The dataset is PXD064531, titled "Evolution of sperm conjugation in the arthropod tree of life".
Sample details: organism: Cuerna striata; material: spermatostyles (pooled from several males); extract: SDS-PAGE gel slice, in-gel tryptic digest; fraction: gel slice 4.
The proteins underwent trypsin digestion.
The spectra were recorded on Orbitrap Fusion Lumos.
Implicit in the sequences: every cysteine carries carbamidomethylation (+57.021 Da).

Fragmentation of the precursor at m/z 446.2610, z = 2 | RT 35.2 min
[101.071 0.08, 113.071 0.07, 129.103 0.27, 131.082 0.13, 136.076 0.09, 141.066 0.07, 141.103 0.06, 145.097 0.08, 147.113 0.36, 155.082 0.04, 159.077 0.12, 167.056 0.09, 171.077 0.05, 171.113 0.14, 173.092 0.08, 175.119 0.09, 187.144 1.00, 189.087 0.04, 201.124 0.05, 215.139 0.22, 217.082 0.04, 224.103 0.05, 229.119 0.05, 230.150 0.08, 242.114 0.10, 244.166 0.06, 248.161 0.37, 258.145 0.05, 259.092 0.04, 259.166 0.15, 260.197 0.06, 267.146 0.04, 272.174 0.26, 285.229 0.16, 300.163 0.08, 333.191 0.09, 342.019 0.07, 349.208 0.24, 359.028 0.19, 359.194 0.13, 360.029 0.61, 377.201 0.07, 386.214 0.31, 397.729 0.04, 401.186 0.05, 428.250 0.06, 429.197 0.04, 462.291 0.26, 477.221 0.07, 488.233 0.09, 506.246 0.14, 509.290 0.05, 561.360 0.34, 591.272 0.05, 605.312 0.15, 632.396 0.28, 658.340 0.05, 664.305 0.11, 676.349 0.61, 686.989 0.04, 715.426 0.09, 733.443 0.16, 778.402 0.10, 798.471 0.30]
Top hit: GTTAVLTTK (high)
Calculated monoisotopic mass: 890.5073 Da | Bonds covered: 7 of 8 | Protein: Proteasome subunit beta (g.23114, A0A1B6H327) | Order taken from the database: G1-T2
Assignments:
[101.071 0.08 none, 113.071 0.07 none, 129.103 0.27 y1-H2O+, 131.082 0.13 a2+, 136.076 0.09 none, 141.066 0.07 b2-H2O+, 141.103 0.06 none, 145.097 0.08 none, 147.113 0.36 y1+, 155.082 0.04 none, 159.077 0.12 b2+, 167.056 0.09 none, 171.077 0.05 none, 171.113 0.14 none, 173.092 0.08 none, 175.119 0.09 none, 187.144 1.00 none, 189.087 0.04 none, 201.124 0.05 none, 215.139 0.22 none, 217.082 0.04 none, 224.103 0.05 none, 229.119 0.05 none, 230.150 0.08 y2-H2O+, 242.114 0.10 b3-H2O+, 244.166 0.06 none, 248.161 0.37 y2+, 258.145 0.05 none, 259.092 0.04 none, 259.166 0.15 none, 260.197 0.06 none, 267.146 0.04 none, 272.174 0.26 y5-H2O++, 285.229 0.16 none, 300.163 0.08 none, 333.191 0.09 none, 342.019 0.07 none, 349.208 0.24 y3+, 359.028 0.19 none, 359.194 0.13 none, 360.029 0.61 none, 377.201 0.07 none, 386.214 0.31 none, 397.729 0.04 none, 401.186 0.05 none, 428.250 0.06 none, 429.197 0.04 none, 462.291 0.26 y4+, 477.221 0.07 none, 488.233 0.09 none, 506.246 0.14 none, 509.290 0.05 none, 561.360 0.34 y5+, 591.272 0.05 none, 605.312 0.15 none, 632.396 0.28 y6+, 658.340 0.05 none, 664.305 0.11 none, 676.349 0.61 none, 686.989 0.04 none, 715.426 0.09 y7-H2O+, 733.443 0.16 y7+, 778.402 0.10 none, 798.471 0.30 none]
Likely co-fragmented peptide: TLAVEETK (2+), giving 215.139: b2+, 377.201: y3+, 506.246: y4+, 605.312: y5+, 676.349: y6+